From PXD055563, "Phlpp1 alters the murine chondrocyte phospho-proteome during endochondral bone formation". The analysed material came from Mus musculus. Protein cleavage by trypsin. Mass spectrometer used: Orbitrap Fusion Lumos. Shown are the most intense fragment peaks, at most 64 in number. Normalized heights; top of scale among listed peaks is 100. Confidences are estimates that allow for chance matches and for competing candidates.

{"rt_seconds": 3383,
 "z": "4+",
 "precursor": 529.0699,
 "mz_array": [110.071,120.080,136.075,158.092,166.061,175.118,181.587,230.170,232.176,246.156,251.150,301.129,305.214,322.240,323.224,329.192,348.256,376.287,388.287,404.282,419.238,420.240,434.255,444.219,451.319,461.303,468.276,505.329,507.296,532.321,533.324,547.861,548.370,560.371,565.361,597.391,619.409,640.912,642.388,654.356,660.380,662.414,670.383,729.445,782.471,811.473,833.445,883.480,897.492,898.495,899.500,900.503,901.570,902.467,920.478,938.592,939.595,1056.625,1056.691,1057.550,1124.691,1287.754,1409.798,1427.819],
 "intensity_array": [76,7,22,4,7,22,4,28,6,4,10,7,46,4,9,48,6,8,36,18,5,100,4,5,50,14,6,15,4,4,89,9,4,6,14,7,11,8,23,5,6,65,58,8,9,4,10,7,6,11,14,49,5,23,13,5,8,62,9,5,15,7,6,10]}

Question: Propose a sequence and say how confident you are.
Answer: (+304.21)-DIHYSVK(+304.21)PNK(+304.21)
Reliability: 99%
Lower-ranked matches: n/a

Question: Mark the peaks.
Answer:
110.071  immonium H
136.075  immonium Y
251.150  internal-IH
301.129  internal-HY
305.214  whole tag
420.240  b1
451.319  y1
505.329  a2
533.324  b2
547.861  y4^2+
565.361  y2
597.391  y5^2+
619.409  internal-SVK(+304.21)
640.912  y6^2+
642.388  a3
662.414  y3
670.383  b3
782.471  internal-YSVK(+304.21)
833.445  b4
902.467  b5-18
920.478  b5